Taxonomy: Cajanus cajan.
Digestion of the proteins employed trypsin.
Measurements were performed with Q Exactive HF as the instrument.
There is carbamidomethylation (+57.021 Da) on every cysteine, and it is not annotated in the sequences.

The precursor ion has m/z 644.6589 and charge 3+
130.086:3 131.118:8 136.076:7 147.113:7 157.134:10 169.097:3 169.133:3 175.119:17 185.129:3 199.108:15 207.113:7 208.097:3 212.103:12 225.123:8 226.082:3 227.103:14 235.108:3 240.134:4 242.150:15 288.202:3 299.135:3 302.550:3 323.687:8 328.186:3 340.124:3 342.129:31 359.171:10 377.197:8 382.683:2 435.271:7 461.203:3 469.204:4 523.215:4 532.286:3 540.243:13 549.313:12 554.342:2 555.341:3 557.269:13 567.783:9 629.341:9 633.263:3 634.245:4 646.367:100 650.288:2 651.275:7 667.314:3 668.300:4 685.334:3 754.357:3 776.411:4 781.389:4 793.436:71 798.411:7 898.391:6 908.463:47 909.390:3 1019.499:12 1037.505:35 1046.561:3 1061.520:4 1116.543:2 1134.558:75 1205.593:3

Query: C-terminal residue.
R, that is, arginine.

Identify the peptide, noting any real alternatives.
1. IQKENNAPEDFPNFIR - high, 99%

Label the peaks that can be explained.
y5 = 646.367 | y9 = 1134.558 | y6 = 793.436 | y7 = 908.463 | y8 = 1037.505 | int PED = 342.129 | y1 = 175.119 | int PE-CO = 199.108 | b2 = 242.150 | int PE = 227.103 | int PN = 212.103 | y4 = 549.313 | y8-H2O = 1019.499 | int FPN = 359.171 | y9++ = 567.783 | y5-NH3 = 629.341 | y5++ = 323.687 | b2-NH3 = 225.123 | b7 = 798.411 | y3 = 435.271 | b7-NH3 = 781.389 | y6-NH3 = 776.411 | y4-NH3 = 532.286 | y10 = 1205.593 | int AP = 169.097 | y2 = 288.202 | y9-H2O = 1116.543

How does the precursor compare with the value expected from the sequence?
The calculated m/z equals 644.6585; accordingly, the error equals +0.6 ppm.

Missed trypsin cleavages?
The enzyme failed to cut after K3, giving a count of 1.

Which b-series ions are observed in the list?
b2 and b7.